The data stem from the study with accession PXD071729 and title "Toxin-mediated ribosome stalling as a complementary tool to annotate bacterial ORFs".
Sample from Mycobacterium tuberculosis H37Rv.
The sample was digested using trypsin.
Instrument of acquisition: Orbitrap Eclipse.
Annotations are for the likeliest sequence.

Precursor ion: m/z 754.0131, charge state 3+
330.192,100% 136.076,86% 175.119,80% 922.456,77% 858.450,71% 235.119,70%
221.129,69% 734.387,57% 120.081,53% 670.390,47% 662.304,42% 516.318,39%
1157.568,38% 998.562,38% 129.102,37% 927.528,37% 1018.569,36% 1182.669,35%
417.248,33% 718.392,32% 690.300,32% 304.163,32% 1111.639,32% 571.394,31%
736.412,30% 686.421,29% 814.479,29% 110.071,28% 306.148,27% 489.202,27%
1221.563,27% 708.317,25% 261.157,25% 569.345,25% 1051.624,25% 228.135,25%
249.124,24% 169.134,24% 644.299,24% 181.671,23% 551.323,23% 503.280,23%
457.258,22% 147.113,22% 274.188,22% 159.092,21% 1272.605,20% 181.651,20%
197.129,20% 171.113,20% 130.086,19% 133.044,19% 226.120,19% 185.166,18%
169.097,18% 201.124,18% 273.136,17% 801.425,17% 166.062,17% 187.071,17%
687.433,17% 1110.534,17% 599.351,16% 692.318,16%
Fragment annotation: 120.081 [F immonium]; 133.044 [C(cam) immonium]; 175.119 [y1+]; 221.129 [a2+]; 249.124 [b2+]; 304.163 [y2+]; 306.148 [b3+]; 417.248 [y3+]; 516.318 [y4+]; 599.351 [y5-CH4SO+]; 670.390 [y6-CH4SO+]; 734.387 [y6+]; 858.450 [y8-CH4SO+]; 922.456 [y8+]; 1221.563 [y12+]
Shortlist:
1. TFGLETMC(+57.02)VGGGQGMAM(+15.99)VIER [moderate]
2. TFGLETMC(+57.02)VGGGQGM(+15.99)AMVIER [very low]
Organism: Mycobacterium tuberculosis | Measured neutral mass: 2259.017 Da